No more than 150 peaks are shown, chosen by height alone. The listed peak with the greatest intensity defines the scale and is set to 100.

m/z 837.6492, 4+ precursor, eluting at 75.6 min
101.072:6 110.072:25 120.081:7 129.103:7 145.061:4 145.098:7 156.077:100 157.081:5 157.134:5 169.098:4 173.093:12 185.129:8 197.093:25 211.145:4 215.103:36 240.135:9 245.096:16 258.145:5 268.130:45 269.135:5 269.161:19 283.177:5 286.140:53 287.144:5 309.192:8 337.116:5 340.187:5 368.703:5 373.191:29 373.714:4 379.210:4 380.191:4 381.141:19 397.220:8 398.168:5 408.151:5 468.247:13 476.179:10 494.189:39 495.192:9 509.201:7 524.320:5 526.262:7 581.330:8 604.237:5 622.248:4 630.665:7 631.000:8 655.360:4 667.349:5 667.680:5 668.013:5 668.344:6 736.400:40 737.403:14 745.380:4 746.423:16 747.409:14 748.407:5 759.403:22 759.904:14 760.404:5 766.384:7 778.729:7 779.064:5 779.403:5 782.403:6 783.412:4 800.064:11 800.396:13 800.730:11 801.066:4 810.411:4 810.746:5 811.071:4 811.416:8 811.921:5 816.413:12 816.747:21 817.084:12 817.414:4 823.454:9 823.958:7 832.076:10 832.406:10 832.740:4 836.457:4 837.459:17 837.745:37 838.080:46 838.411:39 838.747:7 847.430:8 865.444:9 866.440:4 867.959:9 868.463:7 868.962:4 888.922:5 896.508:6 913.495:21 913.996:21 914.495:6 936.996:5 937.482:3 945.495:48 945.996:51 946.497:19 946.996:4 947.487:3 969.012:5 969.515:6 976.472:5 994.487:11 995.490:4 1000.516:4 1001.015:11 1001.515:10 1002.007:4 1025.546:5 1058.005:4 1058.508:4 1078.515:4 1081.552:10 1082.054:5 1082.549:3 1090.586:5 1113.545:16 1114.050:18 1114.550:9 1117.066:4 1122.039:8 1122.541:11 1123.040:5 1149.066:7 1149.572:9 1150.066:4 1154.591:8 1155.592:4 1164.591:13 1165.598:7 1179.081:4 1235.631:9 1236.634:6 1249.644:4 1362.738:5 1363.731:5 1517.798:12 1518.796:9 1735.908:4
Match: unknown

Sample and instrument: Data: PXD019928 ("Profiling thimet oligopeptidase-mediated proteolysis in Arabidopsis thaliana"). Source species: Arabidopsis thaliana. Label-free peptidomics compares the endogenous leaf peptidome of wild-type Arabidopsis (Col-0) with a top1top2 thimet oligopeptidase double knockout to find putative TOP substrates in vivo. Three biological replicates per genotype were grown for 6 weeks and leaves harvested. Sample conditions: strain: Col-0; material: leaf (rosette); genotype: wild type; time: 6 weeks; extract: TCA/acetone extract, SCX peptide enrichment. The digestion used trypsin. Mass spectrometer: Q Exactive HF-X.